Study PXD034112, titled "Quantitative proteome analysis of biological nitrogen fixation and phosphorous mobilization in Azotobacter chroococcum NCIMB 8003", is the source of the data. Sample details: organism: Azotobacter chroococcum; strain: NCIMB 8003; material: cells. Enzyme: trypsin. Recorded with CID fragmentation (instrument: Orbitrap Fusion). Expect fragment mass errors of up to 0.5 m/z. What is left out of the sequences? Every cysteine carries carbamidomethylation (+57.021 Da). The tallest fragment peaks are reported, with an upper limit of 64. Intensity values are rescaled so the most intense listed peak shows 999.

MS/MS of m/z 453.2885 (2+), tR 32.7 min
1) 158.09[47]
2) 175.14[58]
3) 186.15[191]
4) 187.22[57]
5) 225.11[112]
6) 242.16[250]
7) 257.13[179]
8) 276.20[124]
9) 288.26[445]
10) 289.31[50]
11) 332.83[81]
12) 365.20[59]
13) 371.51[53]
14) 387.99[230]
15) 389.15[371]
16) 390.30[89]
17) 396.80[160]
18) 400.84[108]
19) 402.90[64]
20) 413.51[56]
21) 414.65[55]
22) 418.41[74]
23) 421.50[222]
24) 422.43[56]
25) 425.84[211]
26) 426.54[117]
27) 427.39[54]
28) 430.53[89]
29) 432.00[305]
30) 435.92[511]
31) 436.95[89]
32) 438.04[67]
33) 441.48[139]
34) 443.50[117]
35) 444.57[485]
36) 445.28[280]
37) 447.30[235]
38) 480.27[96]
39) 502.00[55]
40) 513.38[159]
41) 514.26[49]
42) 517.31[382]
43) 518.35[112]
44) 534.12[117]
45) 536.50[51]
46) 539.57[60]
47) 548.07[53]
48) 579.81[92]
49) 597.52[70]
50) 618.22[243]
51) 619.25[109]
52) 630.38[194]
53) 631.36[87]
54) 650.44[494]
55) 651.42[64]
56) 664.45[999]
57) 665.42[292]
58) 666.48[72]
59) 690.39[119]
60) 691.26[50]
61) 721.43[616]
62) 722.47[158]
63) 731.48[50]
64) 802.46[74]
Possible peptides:
* LQFKTLR (0.75)
* LQFKTIR (0.20)
Leucine and isoleucine cannot be told apart here.
Ions assigned, assuming the first:
1) 158.09[47] (y1-NH3)
2) 175.14[58] (y1)
3) 186.15[191] (?)
4) 187.22[57] (?)
5) 225.11[112] (b2-NH3)
6) 242.16[250] (b2)
7) 257.13[179] (?)
8) 276.20[124] (?)
9) 288.26[445] (y2)
10) 289.31[50] (?)
11) 332.83[81] (y5++)
12) 365.20[59] (?)
13) 371.51[53] (?)
14) 387.99[230] (?)
15) 389.15[371] (y3 or b3)
16) 390.30[89] (?)
17) 396.80[160] (y6++)
18) 400.84[108] (?)
19) 402.90[64] (?)
20) 413.51[56] (?)
21) 414.65[55] (?)
22) 418.41[74] (?)
23) 421.50[222] (?)
24) 422.43[56] (?)
25) 425.84[211] (?)
26) 426.54[117] (?)
27) 427.39[54] (?)
28) 430.53[89] (?)
29) 432.00[305] (?)
30) 435.92[511] (?)
31) 436.95[89] (?)
32) 438.04[67] (?)
33) 441.48[139] (?)
34) 443.50[117] (?)
35) 444.57[485] (parent-H2O++)
36) 445.28[280] (?)
37) 447.30[235] (?)
38) 480.27[96] (?)
39) 502.00[55] (?)
40) 513.38[159] (?)
41) 514.26[49] (?)
42) 517.31[382] (y4)
43) 518.35[112] (y4 13C)
44) 534.12[117] (?)
45) 536.50[51] (?)
46) 539.57[60] (?)
47) 548.07[53] (?)
48) 579.81[92] (?)
49) 597.52[70] (?)
50) 618.22[243] (b5)
51) 619.25[109] (b5 13C)
52) 630.38[194] (?)
53) 631.36[87] (?)
54) 650.44[494] (?)
55) 651.42[64] (?)
56) 664.45[999] (y5)
57) 665.42[292] (y5 13C)
58) 666.48[72] (?)
59) 690.39[119] (?)
60) 691.26[50] (?)
61) 721.43[616] (?)
62) 722.47[158] (?)
63) 731.48[50] (b6)
64) 802.46[74] (?)